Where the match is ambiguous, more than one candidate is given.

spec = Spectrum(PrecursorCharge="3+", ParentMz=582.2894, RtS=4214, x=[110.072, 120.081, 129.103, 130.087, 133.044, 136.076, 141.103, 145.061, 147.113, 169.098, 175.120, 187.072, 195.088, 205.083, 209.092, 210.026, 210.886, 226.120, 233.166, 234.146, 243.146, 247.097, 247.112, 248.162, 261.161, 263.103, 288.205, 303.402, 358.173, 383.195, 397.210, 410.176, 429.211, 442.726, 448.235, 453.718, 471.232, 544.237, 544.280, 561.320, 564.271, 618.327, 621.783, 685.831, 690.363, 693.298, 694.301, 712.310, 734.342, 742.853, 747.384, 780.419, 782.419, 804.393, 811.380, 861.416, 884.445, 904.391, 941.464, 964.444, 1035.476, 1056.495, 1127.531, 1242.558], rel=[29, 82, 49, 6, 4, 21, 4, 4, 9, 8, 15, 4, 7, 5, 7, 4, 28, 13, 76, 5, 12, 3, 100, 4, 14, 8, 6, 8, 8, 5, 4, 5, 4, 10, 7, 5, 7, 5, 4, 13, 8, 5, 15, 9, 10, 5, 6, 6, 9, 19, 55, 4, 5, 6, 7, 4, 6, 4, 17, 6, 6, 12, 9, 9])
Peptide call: FINKDAN[Deamidated]GHGELC[Carbamidomethyl]IR
Match probability: 99%
Other possibilities: none
Modifications: deamidation on N7 and carbamidomethylation on C13; Formula: C74H117N23O24S; Calculated monoisotopic mass: 1743.8363 Da; Precursor error: +5.8 ppm; Explained intensity: 57%; Bonds covered: 13 of 14; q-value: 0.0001; Taxon: Drosophila melanogaster
Peak annotations: 110.072 immonium H | 120.081 immonium F | 133.044 immonium C(cam) | 175.120 y1 | 187.072 int DA | 195.088 int GH | 233.166 a2 | 243.146 int NK | 261.161 b2 | 288.205 y2 | 358.173 int NKD | 429.211 int NKDA | 442.726 y7^2 | 448.235 y3 | 471.232 y8^2 | 561.320 y4 | 564.271 y10^2 | 618.327 b5 | 621.783 y11^2 | 685.831 y12^2 | 690.363 y5 | 734.342 y13-17^2 | 742.853 y13^2 | 747.384 y6 | 804.393 b7 | 861.416 b8 | 884.445 y7 | 941.464 y8 | 1056.495 y9 | 1127.531 y10 | 1242.558 y11

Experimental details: Sample species: Drosophila melanogaster. Peptides were produced with trypsin as the protease. Precursors were fragmented using HCD.